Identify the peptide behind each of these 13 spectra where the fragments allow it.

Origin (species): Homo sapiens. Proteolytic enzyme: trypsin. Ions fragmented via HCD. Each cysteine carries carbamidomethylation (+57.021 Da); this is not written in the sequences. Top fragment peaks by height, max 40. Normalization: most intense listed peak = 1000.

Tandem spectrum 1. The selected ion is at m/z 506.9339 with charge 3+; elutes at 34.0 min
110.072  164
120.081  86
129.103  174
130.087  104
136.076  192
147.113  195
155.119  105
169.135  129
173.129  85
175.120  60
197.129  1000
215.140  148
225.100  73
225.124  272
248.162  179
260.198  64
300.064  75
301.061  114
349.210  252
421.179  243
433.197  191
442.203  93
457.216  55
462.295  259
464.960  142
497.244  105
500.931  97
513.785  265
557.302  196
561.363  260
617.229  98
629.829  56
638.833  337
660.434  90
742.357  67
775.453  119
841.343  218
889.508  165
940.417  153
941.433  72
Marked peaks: y_1 +K (147.113), y_2 +T (248.162), y_3 +T (349.210), y_4 +L (462.295), y_5 +V (561.363), y_6 +V (660.434), y_7 +D (775.453), y_8 +N (889.508), y_9++ +H (513.785), y_10++ +S (557.302), y_11++ +Y (638.833), y_1-H2O (129.103), y_1-NH3 (130.087), y_11-H2O++ (629.829), b_2-H2O (225.124), b_7-H2O (841.343), b_7-H2O++ (421.179), b_8-H2O (940.417), a_2 (215.140), parent-H2O+++ (500.931), internal SH (225.100), Imm-H (110.072), Imm-Y (136.076)
Likeliest peptide: [Acetyl]-SLYSHNDVVLTTK, 99%
Error: +4.8 ppm
Protein: DDB1- and CUL4-associated factor 10 (DCAF10, Q5QP82)
Location: 523-535
Precursor neutral mass: 1517.780 Da

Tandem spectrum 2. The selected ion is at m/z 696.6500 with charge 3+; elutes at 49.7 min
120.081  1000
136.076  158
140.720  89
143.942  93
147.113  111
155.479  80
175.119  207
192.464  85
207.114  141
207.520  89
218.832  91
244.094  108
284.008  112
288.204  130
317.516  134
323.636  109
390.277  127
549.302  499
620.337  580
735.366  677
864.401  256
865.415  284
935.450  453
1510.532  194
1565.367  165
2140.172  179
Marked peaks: y_1 +R (175.119), y_2 +L (288.204), y_5 +SSS (549.302), y_6 +A (620.337), y_7 +D (735.366), y_8 +E (864.401), y_9 +A (935.450), y_16++ (865.415), internal DQ (244.094), Imm-F (120.081)
Likeliest peptide: GANDQDFAVSFAEDASSSLR isolated at M+1, 70% or GAN[Deamidated]DQDFAVSFAEDASSSLR, 20%
Protein: Defensin-6 (DEFA6, Q01524)
Location: 43-62
Precursor neutral mass: 2086.928 Da (M+1 peak)

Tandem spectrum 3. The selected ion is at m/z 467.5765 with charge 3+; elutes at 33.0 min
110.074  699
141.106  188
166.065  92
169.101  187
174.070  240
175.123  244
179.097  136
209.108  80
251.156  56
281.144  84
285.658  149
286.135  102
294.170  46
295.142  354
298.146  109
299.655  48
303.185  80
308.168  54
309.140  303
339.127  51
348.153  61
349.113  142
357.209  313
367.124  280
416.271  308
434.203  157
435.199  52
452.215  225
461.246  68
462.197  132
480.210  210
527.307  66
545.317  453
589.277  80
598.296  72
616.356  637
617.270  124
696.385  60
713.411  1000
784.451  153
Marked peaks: y_8++ (461.246), Imm-H (110.074)
Likeliest peptide: [Carbamyl]-HWLHAPAELQR, 60% or QAEELREQLER, 10% or none of these, 30%
Precursor neutral mass: 1399.708 Da

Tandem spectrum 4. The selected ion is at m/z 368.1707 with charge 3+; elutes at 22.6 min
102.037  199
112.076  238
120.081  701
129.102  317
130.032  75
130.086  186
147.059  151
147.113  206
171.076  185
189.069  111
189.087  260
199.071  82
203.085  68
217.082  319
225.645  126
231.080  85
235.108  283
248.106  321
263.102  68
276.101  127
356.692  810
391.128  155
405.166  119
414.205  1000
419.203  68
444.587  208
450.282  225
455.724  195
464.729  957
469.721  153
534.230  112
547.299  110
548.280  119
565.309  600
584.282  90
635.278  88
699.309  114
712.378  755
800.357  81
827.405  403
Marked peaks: y_1 +K (147.113), y_3 +RF (450.282), y_3++ (225.645), y_4 +D (565.309), y_5 +F (712.378), y_5++ (356.692), y_6 +D (827.405), y_6++ (414.205), y_7++ +T (464.729), b_2 +[Carbamyl]-MT (276.101), b_3 +D (391.128), b_6++ +FDR (405.166), y_1-H2O (129.102), y_1-NH3 (130.086), y_4-H2O (547.299), y_4-NH3 (548.280), y_7-H2O++ (455.724), a_1 (147.059), a_2 (248.106), internal TD-CO (189.087), internal TD-H2O (199.071), internal TD (217.082), internal DF-CO (235.108), internal DF (263.102), internal FDR (419.203), internal DFDR (534.230), Imm-F (120.081)
Likeliest peptide: [Carbamyl]-MTDFDRFK, 99%
Error: -1.0 ppm
Protein: Large ribosomal subunit protein eL14 (RPL14, P50914)
Location: 104-111
Precursor neutral mass: 1101.490 Da

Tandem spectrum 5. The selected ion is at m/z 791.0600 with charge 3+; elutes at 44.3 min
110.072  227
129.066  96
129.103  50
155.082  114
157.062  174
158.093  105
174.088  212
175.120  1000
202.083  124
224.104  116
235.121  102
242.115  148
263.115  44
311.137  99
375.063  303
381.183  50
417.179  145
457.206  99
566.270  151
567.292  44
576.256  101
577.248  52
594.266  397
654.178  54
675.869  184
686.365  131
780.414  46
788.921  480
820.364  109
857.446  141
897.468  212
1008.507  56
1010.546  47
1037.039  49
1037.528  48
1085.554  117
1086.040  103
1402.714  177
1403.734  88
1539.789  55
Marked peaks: y_1 +R (175.120), y_5 (686.365), y_7 +PN (897.468), y_8 +L (1010.546), y_11++ +SPR (675.869), y_13++ +PE (788.921), y_14++ +H (857.446), y_17++ +SSQ (1008.507), y_19++ +PG (1085.554), b_2 +NS (202.083), y_1-NH3 (158.093), y_13-NH3++ (780.414), b_12-H2O++ (594.266), a_2 (174.088), internal PG (155.082), internal SPG-H2O (224.104), internal HP (235.121), internal SPG (242.115), internal PGSSQ (457.206), internal PESPR (567.292), Imm-H (110.072)
Likeliest peptide: NSPGSSQHPESPRLPNPLWDR, 90%
Error: +4.9 ppm
Protein: LBH domain-containing protein 1 (LBHD1, Q9BQE6)
Location: 17-37
Precursor neutral mass: 2370.158 Da

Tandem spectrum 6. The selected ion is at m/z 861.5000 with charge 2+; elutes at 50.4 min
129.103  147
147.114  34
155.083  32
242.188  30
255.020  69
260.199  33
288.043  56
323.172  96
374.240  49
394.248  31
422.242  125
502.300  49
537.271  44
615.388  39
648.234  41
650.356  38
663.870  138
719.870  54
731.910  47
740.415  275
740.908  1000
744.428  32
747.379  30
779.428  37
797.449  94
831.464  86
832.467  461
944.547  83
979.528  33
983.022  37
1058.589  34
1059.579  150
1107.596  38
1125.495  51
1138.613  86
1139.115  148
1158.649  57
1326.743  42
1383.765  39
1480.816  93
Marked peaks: y_1 +K (147.114), y_2 +I (260.199), y_3 +N (374.240), y_4 +Q (502.300), y_5 +I (615.388), y_6 +E (744.428), y_7 +S (831.464), y_8 +L (944.547), y_9 +N[Deamidated] (1059.579), y_10 +V (1158.649), y_12 +PA (1326.743), y_12++ (663.870), y_13 +G (1383.765), y_14 +P (1480.816), y_14++ (740.908), y_15++ +L (797.449), b_2 +KL (242.188), b_11 (1107.596), b_14++ +IQN (731.910), y_1-H2O (129.103), b_15-H2O++ (779.428), internal PG (155.083), internal PGPA (323.172), internal PGPAV (422.242), internal PGPAVN[Deamidated] (537.271)
Likeliest peptide: KLPGPAVN[Deamidated]LSEIQNIK, 99%
Error: +7.6 ppm
Protein: Small muscular protein (SMPX, Q9UHP9)
Location: 62-77
Precursor neutral mass: 1720.985 Da

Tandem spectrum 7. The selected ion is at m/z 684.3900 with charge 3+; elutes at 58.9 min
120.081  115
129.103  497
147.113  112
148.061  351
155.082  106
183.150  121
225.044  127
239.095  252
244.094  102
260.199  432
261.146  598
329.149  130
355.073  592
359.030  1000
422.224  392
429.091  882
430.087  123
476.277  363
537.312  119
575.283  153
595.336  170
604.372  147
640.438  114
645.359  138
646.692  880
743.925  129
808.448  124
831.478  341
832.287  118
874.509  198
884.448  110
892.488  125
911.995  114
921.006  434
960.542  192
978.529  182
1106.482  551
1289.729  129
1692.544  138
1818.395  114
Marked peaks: y_1 +K (147.113), y_2 +L (260.199), y_4 +SE (476.277), y_5 +K (604.372), y_8 +QN[Deamidated]I (960.542), y_9++ +I (537.312), y_11++ +SE (645.359), y_14++ +VNL (808.448), y_16++ +PA (892.488), y_16+++ (595.336), y_17++ +G (921.006), y_18+++ +P (646.692), b_10 (978.529), y_1-H2O (129.103), y_17-H2O++ (911.995), b_9-H2O (831.478), a_2 (183.150)
Likeliest peptide: LPGPAVNLSEIQN[Deamidated]IKSELK, 50% or LPGPAVNLSEIQ[Deamidated]NIKSELK, 45%
Protein: Small muscular protein (SMPX, Q9UHP9)
Location: 63-81
Precursor neutral mass: 2050.148 Da

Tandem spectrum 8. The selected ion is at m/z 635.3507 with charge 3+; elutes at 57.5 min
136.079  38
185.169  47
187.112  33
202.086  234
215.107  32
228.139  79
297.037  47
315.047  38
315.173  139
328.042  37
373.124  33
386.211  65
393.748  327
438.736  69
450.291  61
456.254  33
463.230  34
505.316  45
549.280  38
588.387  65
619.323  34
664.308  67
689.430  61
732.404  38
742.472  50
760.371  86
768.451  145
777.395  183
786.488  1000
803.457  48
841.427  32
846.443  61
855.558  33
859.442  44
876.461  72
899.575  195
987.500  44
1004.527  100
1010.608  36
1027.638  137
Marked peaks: y_7 (689.430), b_8 (876.461), y_8-H2O (768.451), y_10-NH3 (1010.608)
Likeliest peptide: SNLAYDIVQLPTGLTGIK isolated at M+1, 30% or SNLAYDIVQ[Deamidated]LPTGLTGIK, 30% or none of these, 40%
Precursor neutral mass: 1903.030 Da (M+1 peak)

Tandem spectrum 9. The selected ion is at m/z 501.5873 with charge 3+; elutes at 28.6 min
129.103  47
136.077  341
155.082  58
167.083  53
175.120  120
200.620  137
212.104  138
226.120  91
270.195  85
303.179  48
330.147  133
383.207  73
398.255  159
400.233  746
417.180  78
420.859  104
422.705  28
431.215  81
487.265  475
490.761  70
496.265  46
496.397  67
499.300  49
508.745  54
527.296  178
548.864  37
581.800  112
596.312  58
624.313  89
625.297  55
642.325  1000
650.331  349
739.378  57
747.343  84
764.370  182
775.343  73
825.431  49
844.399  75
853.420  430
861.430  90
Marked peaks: y_1 +R (175.120), y_2 +Q (303.179), y_3 +P (400.233), y_3++ (200.620), y_4 +S (487.265), y_5 +Y (650.331), y_6 +N (764.370), y_7 +P (861.430), y_7++ (431.215), b_2 +RL (270.195), b_3 +Q (398.255), b_4 +E (527.296), b_5 +D (642.325), b_6 +P (739.378), b_7 +N (853.420), b_8++ +Y (508.745), y_3-NH3 (383.207), y_6-NH3 (747.343), y_7-NH3 (844.399), y_7-NH3++ (422.705), b_5-H2O (624.313), b_5-NH3 (625.297), a_4 (499.300), a_7 (825.431), internal PN (212.104), internal PQ (226.120), Imm-Y (136.077)
Likeliest peptide: RLQEDPNYSPQR, 99%
Error: +8.5 ppm
Protein: Large proline-rich protein BAG6 (BAG6, P46379)
Location: 1109-1120
Precursor neutral mass: 1501.740 Da

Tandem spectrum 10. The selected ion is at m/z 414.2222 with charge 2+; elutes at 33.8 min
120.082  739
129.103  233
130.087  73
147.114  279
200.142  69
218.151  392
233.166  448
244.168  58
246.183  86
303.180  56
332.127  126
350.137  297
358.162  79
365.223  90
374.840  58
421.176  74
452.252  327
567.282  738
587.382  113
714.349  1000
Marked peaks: y_1 +K (147.114), y_2 +A (218.151), y_3 +F (365.223), y_4 +S (452.252), y_5 +D (567.282), y_6 +F (714.349), y_1-H2O (129.103), y_1-NH3 (130.087), y_2-H2O (200.142), a_2 (233.166), internal FDS-H2O (332.127), internal FDS (350.137), internal DSFA (421.176), Imm-F (120.082)
Likeliest peptide: IFDSFAK, 99%
Error: +8.9 ppm
Protein: DNA-directed RNA polymerase II subunit GRINL1A (POLR2M, P0CAP2)
Location: 51-57
Precursor neutral mass: 826.430 Da

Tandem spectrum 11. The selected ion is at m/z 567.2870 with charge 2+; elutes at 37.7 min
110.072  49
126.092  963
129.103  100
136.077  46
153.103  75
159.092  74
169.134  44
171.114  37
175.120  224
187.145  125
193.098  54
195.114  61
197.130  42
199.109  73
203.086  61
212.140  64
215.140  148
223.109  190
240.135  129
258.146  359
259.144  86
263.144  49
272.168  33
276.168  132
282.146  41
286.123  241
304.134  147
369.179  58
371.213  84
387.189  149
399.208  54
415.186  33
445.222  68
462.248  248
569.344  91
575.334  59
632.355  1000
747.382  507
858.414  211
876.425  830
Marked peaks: y_1 +R (175.120), y_2 +T (276.168), y_3 +W (462.248), y_4 +L (575.334), y_5 +G (632.355), y_6 +D (747.382), y_7 +E (876.425), b_2 +[Acetyl]-SK (258.146), b_3 +E (387.189), y_2-NH3 (259.144), y_3-NH3 (445.222), b_2-H2O (240.135), b_3-H2O (369.179), internal GL (171.114), internal EDGL (415.186), Imm-W (159.092)
Likeliest peptide: [Acetyl]-SKEDGLWTR, 99%
Error: +7.2 ppm
Protein: LBH domain-containing protein 1 (LBHD1, Q9BQE6)
Location: 8-16
Precursor neutral mass: 1132.559 Da

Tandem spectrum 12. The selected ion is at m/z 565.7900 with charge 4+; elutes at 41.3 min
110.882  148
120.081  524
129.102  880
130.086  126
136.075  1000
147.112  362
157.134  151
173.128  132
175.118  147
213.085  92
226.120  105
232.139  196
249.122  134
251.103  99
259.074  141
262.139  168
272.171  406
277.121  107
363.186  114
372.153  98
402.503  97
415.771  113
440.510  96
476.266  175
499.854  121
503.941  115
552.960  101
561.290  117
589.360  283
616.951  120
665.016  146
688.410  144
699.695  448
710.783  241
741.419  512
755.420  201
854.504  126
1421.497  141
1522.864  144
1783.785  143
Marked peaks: y_1 +K (147.112), y_2 +D (262.139), y_3 +T (363.186), y_4 +L (476.266), y_5 +I (589.360), y_7++ +IK (415.771), b_2 +YS (251.103), y_1-H2O (129.102), y_1-NH3 (130.086), parent-NH3++++ (561.290), Imm-Y (136.075)
Likeliest peptide: YSQKEDKYEEEIKILTDK isolated at M+1, 90%
Protein: Tropomyosin alpha-3 chain (TPM3, P06753)
Location: 215-232
Precursor neutral mass: 2259.131 Da (M+1 peak)

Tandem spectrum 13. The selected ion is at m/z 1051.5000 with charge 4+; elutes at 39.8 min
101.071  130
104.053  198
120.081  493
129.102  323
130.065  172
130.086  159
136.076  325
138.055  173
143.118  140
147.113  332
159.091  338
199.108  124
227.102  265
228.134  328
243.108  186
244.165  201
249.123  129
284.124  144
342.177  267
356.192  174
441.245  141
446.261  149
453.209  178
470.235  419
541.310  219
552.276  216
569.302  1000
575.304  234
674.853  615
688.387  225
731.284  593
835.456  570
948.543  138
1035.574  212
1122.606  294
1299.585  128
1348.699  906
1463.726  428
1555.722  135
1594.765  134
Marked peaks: y_1 +K (147.113), y_4 +DAI (446.261), y_5 +E (575.304), y_6 +I (688.387), y_7 +F (835.456), y_8 +I (948.543), y_9 +S (1035.574), y_10 +S (1122.606), y_12 +PE (1348.699), y_12++ (674.853), y_13 +D (1463.726), y_14 +M (1594.765), b_2 +VQ (228.134), b_3 +Q (356.192), b_4 +N (470.235), b_5 +V (569.302), b_13 (1299.585), y_1-H2O (129.102), y_1-NH3 (130.086), b_4-NH3 (453.209), b_5-NH3 (552.276), a_5 (541.310), internal PE-CO (199.108), internal PE (227.102), internal QN (243.108), internal QNV (342.177), internal PQSK (441.245), Imm-Q (101.071), Imm-M (104.053), Imm-F (120.081), Imm-W (159.091)
Likeliest peptide: VQQNVPSGTDTGDPQSKPLGDWAAGTMDPESSIFIEDAIK isolated at M+1, 75% or VQQNVPSGTDTGDPQ[Deamidated]SKPLGDWAAGTMDPESSIFIEDAIK, 10%
Protein: Apolipoprotein L1 (APOL1, O14791)
Location: 34-73
Precursor neutral mass: 4201.971 Da (M+1 peak)